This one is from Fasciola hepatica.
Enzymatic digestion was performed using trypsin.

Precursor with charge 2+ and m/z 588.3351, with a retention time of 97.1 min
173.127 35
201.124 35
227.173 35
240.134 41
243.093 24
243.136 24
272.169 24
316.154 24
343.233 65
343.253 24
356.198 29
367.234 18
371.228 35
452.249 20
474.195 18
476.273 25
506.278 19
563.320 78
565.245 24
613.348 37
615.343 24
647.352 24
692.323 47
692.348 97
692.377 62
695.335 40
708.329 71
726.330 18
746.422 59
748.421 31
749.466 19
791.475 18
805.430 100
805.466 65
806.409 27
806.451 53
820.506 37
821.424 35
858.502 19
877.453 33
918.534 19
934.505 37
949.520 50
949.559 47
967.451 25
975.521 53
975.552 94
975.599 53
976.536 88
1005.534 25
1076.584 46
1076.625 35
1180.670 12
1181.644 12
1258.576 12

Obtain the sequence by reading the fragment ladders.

The precursor ion at m/z 588.3351 carries charge 2+, so its neutral mass is 1174.656 Da.

y series, C-terminal residue first, counted from water plus a proton (19.018):
y ion 476.273: +457.255 = an unassigned stretch
y ion 563.320: +87.047 = S
y ion 692.348: +129.028 = E
y ion 805.430: +113.082 = L/I
y ion 918.534: +113.104 = L/I
y ion 975.552: +57.018 = G
y ion 1076.584: +101.032 = T
Between the last y ion and the whole peptide (MH+): 99.08 = V

b series, read from the N-terminus, starting from a proton (1.007):
b2 201.124: +200.117 = possibly L/I + S, or T + V
b4 371.228: +170.104 = possibly A + V, or G + L/I
b6 613.348: +242.120 = possibly E + L/I, or K + N, or N + Q

The steps fix VTGLLES<gap 457.255>, where a mass stands for residues that they leave open. Each L may be isoleucine.

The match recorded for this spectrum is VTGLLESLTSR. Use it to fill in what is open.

Gap 457.255 -> LTSR (457.265)
Peptide mass: 1174.656 Da (calculated).

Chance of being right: 0.99
Fragment matches:
- 476.273: y4
- 563.320: y5
- 692.348: y6
- 805.430: y7
- 918.534: y8
- 975.552: y9
- 1076.584: y10
- 201.124: b2
- 371.228: b4
- 613.348: b6
- 240.134: b3-H2O
- 173.127: a2
- 343.233: a4